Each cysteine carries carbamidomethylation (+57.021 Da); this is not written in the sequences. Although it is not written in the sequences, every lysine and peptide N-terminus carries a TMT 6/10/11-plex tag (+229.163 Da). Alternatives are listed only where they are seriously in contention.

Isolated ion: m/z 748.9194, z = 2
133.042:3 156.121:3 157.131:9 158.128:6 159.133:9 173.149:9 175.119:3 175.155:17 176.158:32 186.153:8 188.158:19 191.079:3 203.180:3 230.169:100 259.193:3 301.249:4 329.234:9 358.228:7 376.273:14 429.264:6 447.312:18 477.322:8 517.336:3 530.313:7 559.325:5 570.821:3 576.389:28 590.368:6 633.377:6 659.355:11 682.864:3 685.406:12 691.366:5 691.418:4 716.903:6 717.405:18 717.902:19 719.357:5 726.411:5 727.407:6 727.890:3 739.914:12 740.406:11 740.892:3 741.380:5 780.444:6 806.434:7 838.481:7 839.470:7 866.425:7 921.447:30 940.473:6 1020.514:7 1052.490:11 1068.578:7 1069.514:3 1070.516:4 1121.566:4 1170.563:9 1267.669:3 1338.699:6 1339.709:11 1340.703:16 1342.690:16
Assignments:
  230.169 intact tag
  259.193 a1
  358.228 b2
  376.273 y1
  429.264 b3
  477.322 y2
  530.313 b4
  576.389 y3
  659.355 b5
  691.418 y4
  739.914 precursor-H2O²⁺
  740.406 precursor-NH3²⁺
  838.481 y5
  921.447 b7
  1020.514 b8
  1068.578 y7
  1121.566 b9
Matches:
* GAATEFDVTK [very strong, 99%]
Elemental formula: C61[13C]8H111N13[15N]2O21
Calculated mass: 1495.8288 Da
Backbone bonds with an ion: 8 of 9
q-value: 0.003
Measured neutral mass: 1495.824 Da
Specificity: one end was not made by the enzyme

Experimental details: The sample: organism: Haematococcus pluvialis; material: extracellular vesicles from culture medium; treatment: high light (350 µmol/m2/s) and sodium acetate (45 mM) stress; extract: exosome protein extraction kit, tryptic peptides; method: TMT labelling, HPLC fractionation, LC-MS/MS. Enzymatic digestion was performed using trypsin.